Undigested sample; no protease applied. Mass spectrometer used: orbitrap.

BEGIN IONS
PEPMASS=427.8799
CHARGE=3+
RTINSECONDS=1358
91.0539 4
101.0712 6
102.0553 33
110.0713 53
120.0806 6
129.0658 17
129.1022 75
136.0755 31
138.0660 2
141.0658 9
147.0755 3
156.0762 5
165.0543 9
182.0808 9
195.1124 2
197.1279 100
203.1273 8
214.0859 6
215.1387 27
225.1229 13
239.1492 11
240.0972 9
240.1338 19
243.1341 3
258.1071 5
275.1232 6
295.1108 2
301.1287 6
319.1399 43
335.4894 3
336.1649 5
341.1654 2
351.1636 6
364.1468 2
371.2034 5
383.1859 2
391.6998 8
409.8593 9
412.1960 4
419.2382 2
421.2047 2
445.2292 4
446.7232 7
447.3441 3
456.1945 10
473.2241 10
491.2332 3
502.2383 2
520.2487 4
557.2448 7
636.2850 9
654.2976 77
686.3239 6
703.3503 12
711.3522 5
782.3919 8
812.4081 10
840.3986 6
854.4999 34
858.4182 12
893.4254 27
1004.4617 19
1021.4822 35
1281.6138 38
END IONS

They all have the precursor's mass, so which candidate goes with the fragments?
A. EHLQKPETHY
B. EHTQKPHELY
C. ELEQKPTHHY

Which one? C, ELEQKPTHHY. Compare the matched b and y ions: 3 for A, 2 for B and 9 for C.

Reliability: 99%
Peak assignments: y1 = 182.08, y2 = 319.14, y3 = 456.19, y4 = 557.24, y5 = 654.30, y6 = 782.39, y6^2 = 391.70, y8^2 = 520.25, b2 = 243.13, y2-H2O = 301.13, y5-H2O = 636.29, y6-NH3^2 = 383.19, y7-NH3 = 893.43, y7-H2O^2 = 446.72, y8-H2O = 1021.48, b2-H2O = 225.12, a1 = 102.06, a2 = 215.14, precursor = 1281.61, internal EQ-H2O = 240.10, internal EQ = 258.11, internal HH = 275.12, internal PTH = 336.16, internal PTHH = 473.22, immonium Q = 101.07, immonium H = 110.07, immonium Y = 136.08